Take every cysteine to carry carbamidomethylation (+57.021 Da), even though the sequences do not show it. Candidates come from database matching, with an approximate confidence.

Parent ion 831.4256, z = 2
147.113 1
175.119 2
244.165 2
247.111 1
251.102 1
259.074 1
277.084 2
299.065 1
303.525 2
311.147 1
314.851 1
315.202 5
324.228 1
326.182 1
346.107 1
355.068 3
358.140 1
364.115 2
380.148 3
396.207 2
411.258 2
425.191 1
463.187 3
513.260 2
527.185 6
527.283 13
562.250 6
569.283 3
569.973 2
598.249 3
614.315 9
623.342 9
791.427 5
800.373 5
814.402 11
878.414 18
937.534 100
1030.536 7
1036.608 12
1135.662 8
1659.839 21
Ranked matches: {"YSEM[Oxidation]VVPILSPDPAK": "99%"}
Formula: C75H120N16O24S; Monoisotopic mass: 1660.8382 Da; Error: -0.9 ppm; Share of listed intensity explained: 69%; Bonds covered: 9 of 14; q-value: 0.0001; From protein: Cytochrome f (petA, P23577); Position in protein: 154-168; Precursor neutral mass: 1660.837 Da; Stretches of unproven order: Y1-S2, P7-L9, P11-D12, P13-A14
Peak annotations: 937.534 y9, 527.283 y5, 1036.608 y10, 614.315 y6, 623.342 int. PILSPD, 1135.662 y11, 1030.536 b9-H2O, 527.185 b4, 562.250 b5-CH4SO, 315.202 y3, 463.187 int. SEM[Oxidation]V, 380.148 b3, 364.115 int. SEM[Oxidation], 411.258 int. PILS, 277.084 int. EM[Oxidation], 247.111 int. M[Oxidation]V, 346.107 int. SEM[Oxidation]-H2O, 147.113 y1, 251.102 b2, 324.228 int. PIL, 259.074 int. EM[Oxidation]-H2O

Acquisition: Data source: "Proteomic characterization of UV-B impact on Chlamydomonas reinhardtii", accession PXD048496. The material is from Chlamydomonas reinhardtii. Sample conditions: material: cells, membrane-enriched pellet; treatment: control (UV-B blocked); time: 16 h; medium: High Salt Medium. Peptides were produced with trypsin as the protease. Acquired on Q Exactive HF.